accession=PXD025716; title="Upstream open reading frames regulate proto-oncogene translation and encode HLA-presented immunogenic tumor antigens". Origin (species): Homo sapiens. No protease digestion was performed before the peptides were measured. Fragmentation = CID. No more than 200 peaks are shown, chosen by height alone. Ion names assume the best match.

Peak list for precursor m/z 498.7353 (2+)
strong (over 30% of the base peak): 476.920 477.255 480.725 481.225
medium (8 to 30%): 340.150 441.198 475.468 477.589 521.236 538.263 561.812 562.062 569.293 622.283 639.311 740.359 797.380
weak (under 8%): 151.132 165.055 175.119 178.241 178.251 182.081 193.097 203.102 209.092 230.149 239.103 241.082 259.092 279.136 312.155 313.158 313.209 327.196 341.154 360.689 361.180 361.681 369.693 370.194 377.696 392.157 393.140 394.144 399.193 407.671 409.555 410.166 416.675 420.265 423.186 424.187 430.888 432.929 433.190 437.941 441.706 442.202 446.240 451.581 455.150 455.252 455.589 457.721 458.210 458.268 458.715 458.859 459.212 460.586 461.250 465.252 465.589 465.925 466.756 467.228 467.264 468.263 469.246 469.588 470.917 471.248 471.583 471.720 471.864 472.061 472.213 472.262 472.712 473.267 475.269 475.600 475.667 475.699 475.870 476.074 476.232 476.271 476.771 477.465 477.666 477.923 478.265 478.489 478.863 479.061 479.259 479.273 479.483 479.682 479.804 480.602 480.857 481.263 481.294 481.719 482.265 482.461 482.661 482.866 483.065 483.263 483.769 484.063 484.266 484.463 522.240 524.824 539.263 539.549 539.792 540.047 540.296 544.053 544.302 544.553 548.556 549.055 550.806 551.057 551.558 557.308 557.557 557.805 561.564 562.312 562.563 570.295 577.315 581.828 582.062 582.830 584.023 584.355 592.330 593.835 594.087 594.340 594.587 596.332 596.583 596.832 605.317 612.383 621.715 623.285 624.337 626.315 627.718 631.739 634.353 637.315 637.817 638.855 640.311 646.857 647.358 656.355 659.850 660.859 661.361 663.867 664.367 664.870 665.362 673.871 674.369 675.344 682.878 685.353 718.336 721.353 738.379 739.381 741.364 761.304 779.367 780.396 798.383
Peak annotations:
182.08  y1+
239.10  y2+
410.17  y4+
538.26  y5+
639.31  y6+
738.38  y7+
369.69  y7++
259.09  b2+
392.16  y4-H2O+
393.14  y4-NH3+
521.24  y5-NH3+
622.28  y6-NH3+
721.35  y7-NH3+
360.69  y7-H2O++
361.18  y7-NH3++
241.08  b2-H2O+
340.15  b3-H2O+
441.20  b4-H2O+
569.29  b5-H2O+
626.32  b6-H2O+
740.36  b7-H2O+
797.38  b8-H2O+
399.19  b8-H2O++
341.15  b3-H2O+ M+1
361.68  y7-NH3++ M+1
370.19  y7++ M+1
394.14  y4-NH3+ M+1
442.20  b4-H2O+ M+1
522.24  y5-NH3+ M+1
539.26  y5+ M+1
570.30  b5-H2O+ M+1
623.29  y6-NH3+ M+1
640.31  y6+ M+1
739.38  y7+ M+1
741.36  b7-H2O+ M+1
798.38  b8-H2O+ M+1
Peptide matches: {"EEVTKGNGY": 0.99}
Protein: NLR family CARD domain-containing protein 4 (NLRC4, Q9NPP4) | Organism: Homo sapiens